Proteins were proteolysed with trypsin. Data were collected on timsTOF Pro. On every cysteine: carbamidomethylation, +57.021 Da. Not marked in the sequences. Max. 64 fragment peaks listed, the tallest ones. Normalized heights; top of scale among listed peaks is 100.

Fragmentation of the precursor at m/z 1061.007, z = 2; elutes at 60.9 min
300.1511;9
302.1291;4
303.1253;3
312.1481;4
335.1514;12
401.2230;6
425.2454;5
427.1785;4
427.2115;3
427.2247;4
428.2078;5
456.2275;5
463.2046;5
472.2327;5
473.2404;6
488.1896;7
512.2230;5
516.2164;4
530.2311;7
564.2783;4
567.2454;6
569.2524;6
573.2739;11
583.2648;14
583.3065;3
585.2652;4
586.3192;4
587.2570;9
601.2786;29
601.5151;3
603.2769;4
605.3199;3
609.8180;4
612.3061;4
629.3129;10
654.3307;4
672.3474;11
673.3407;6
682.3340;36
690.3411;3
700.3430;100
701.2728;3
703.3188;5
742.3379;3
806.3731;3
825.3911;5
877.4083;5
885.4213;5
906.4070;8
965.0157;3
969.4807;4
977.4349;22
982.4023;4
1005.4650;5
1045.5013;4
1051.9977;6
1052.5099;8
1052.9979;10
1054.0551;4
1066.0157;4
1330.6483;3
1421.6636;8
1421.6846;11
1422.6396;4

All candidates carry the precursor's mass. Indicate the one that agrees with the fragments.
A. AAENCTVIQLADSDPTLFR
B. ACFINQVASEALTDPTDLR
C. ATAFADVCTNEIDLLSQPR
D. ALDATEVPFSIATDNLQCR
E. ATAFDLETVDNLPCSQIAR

ALDATEVPFSIATDNLQCR, choice D.

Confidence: 99%
Ions assigned:
b(3) 300.1511
y(2) 335.1514
y(3) 463.2046
b(5) 472.2327
int. NLQC 516.2164
b(6)-18 583.2648
b(6) 601.2786
a(7) 672.3474
b(7)-18 682.3340
y(5) 690.3411
b(7) 700.3430
y(14)(2+) 825.3911
y(7) 906.4070
y(8) 977.4349
precursor-18(2+) 1051.9977
precursor-17(2+) 1052.5099
y(12) 1421.6846